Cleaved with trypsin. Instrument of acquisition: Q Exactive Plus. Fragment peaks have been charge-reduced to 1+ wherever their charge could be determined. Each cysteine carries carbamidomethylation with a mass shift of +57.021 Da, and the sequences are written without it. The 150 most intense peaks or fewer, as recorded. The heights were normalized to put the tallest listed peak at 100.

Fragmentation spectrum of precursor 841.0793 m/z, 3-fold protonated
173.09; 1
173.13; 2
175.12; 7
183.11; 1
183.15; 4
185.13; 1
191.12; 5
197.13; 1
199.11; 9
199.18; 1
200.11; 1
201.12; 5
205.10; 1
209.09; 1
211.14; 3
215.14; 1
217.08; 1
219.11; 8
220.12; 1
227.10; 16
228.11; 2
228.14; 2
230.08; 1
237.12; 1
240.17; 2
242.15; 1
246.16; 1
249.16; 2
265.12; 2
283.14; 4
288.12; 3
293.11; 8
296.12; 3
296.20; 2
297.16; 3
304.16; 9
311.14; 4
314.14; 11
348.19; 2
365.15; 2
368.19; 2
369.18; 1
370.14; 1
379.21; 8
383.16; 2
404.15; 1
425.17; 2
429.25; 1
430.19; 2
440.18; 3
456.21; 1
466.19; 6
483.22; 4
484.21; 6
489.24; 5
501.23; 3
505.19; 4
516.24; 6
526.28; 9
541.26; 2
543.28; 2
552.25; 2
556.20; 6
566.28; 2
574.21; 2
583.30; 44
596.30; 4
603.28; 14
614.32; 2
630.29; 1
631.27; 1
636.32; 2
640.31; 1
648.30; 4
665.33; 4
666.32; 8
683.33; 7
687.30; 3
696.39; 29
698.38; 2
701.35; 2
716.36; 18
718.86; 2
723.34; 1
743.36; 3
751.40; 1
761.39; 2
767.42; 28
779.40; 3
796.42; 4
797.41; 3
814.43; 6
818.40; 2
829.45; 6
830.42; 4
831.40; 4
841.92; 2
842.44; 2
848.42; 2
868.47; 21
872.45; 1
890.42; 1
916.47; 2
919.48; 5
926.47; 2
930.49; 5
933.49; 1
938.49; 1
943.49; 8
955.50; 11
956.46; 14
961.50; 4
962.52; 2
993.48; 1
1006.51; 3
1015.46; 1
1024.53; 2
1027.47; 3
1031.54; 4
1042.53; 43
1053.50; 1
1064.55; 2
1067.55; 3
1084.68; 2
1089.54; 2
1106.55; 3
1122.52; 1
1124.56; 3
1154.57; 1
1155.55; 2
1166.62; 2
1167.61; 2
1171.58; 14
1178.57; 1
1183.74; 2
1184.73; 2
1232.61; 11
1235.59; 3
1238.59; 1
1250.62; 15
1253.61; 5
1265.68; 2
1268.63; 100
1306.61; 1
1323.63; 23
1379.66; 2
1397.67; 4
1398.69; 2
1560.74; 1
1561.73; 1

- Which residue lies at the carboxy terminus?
  Arginine, symbol R.

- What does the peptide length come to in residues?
  23 residues.

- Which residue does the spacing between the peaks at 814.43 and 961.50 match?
  A residue mass of 147.07, that of phenylalanine (F), matches the observed gap of 147.07.

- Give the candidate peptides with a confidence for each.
  1. LSLNDASLFYEPESSTALGFGFR (0.99)

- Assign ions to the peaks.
  int. TA at 173.09; a2 at 173.13; y1 at 175.12; b2-H2O at 183.11; int. AL at 185.13; int. EP-CO at 199.11; int. EP-CO iso1 at 200.11; b2 at 201.12; int. GF at 205.10; int. EP-H2O at 209.09; int. ES at 217.08; int. EP at 227.10; int. EP iso1 at 228.11; int. LN at 228.14; int. ND at 230.08; int. ALG at 242.15; int. YE-CO at 265.12; int. FY-CO at 283.14; int. YE at 293.11; int. PES-H2O at 296.12; b3-H2O at 296.20; int. FY at 311.14; int. PES at 314.14; int. SLF at 348.19; y3 at 379.21; int. SLND at 430.19; int. FYE at 440.18; y4 at 526.28; b5 at 543.28; y5-NH3 at 566.28; y5 at 583.30; b6-H2O at 596.30; b6 at 614.32; b7-H2O at 683.33; y6 at 696.39; b7 at 701.35; y7 at 767.42; b8-H2O at 796.42; b8-NH3 at 797.41; b8 at 814.43; y8 at 868.47; b9-H2O at 943.49; y9 at 955.50; b9 at 961.50; y10-H2O at 1024.53; y10 at 1042.53; b10-H2O at 1106.55; b10 at 1124.56; y11 at 1171.58; b11-H2O at 1235.59; y12-H2O at 1250.62; b11 at 1253.61; y12 at 1268.63; y13-H2O at 1379.66; y13 at 1397.67; y14 at 1560.74

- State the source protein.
  Elongation factor 4 (lepA, A0A7H8UED1), residues 317 to 339.

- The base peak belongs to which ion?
  Ion y12 is the peak at m/z 1268.63: the last 12 residues (PESSTALGFGFR), charge 1+.

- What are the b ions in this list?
  b2, b5, b6, b7, b8, b9, b10 and b11.

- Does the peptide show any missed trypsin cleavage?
  No missed cleavages.